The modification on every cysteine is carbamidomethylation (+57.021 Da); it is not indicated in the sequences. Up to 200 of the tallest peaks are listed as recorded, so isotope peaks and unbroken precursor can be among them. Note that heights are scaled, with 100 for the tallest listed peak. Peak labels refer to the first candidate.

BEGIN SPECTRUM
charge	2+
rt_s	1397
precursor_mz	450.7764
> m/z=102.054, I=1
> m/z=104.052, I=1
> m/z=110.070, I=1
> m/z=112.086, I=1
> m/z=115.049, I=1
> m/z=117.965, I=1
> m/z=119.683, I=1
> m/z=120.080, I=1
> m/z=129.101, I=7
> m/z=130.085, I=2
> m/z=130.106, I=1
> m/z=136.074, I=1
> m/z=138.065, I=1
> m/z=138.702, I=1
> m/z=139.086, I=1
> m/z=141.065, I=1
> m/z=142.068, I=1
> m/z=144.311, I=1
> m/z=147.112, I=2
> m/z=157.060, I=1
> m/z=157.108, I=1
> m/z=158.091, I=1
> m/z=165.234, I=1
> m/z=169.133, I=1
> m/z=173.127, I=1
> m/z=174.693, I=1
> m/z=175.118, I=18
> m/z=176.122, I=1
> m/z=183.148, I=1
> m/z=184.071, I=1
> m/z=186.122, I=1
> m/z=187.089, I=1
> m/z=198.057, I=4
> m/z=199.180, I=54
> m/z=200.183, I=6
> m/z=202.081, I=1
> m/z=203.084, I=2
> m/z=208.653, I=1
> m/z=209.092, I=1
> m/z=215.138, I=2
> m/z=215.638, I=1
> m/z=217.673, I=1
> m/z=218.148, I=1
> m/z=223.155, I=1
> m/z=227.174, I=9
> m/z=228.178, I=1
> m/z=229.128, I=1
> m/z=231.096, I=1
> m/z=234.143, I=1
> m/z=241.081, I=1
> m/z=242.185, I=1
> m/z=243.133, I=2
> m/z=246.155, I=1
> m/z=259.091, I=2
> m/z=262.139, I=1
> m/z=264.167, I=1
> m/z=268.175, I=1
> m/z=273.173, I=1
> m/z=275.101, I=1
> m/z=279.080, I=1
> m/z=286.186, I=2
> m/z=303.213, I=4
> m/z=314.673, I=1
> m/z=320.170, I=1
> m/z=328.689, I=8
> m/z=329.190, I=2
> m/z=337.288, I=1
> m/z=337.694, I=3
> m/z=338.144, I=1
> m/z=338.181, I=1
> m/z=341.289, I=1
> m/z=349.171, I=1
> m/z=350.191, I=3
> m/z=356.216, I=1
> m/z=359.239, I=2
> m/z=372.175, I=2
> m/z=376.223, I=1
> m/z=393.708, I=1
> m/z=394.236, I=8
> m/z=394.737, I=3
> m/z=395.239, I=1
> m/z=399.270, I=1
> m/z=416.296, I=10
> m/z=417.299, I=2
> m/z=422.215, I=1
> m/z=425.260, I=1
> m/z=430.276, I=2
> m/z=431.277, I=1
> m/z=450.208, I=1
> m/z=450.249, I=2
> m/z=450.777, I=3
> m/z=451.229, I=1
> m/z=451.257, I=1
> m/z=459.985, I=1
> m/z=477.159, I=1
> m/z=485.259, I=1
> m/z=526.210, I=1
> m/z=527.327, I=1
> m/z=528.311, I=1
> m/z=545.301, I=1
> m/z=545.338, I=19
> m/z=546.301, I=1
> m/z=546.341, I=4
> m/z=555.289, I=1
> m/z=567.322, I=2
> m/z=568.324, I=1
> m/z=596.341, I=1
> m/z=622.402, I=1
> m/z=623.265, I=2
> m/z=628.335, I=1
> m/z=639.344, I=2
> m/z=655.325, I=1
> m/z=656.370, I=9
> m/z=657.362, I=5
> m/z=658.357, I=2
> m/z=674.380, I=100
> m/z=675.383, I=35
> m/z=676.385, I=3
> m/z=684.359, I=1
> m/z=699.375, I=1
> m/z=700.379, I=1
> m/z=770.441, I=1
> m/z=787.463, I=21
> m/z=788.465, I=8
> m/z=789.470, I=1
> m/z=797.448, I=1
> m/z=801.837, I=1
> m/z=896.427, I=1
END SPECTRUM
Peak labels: 102.054 = immonium E; 112.086 = immonium R-NH3; 129.101 = y1-H2O; 130.085 = y1-NH3; 130.106 = y1-H2O isotope; 147.112 = y1; 199.180 = a2; 200.183 = a2 isotope; 215.138 = internal-IE-CO; 227.174 = b2; 228.178 = b2 isotope; 231.096 = internal-EE-CO; 241.081 = internal-EE-H2O; 243.133 = internal-IE; 259.091 = internal-EE; 264.167 = y4-H2O++; 273.173 = y4++; 286.186 = y2-NH3; 303.213 = y2; 328.689 = y5-H2O++; 329.190 = y5-H2O++ isotope; 337.694 = y5++; 356.216 = b3; 372.175 = internal-IEE; 394.236 = y6++; 394.737 = y6++ isotope; 395.239 = y6++ 2nd isotope; 399.270 = y3-NH3; 416.296 = y3; 417.299 = y3 isotope; 450.777 = prec++; 485.259 = b4; 527.327 = y4-H2O; 528.311 = y4-NH3; 545.338 = y4; 546.341 = y4 isotope; 656.370 = y5-H2O; 674.380 = y5; 675.383 = y5 isotope; 676.385 = y5 2nd isotope; 770.441 = y6-NH3; 787.463 = y6; 788.465 = y6 isotope; 789.470 = y6 2nd isotope
Peptide call: LIEELRK
P(correct): 70%
Lower-ranked matches: LIEELKR (15%)
Neutral mass: 899.538 Da

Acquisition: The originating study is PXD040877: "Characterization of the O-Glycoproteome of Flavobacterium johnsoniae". The sample originates from Flavobacterium johnsoniae UW101. Conditions of this sample: strain: UW101; material: soluble fraction; extract: SDS-PAGE gel bands, trypsin digest. Digested with trypsin. Tandem mass spectra were obtained on Orbitrap Fusion Lumos.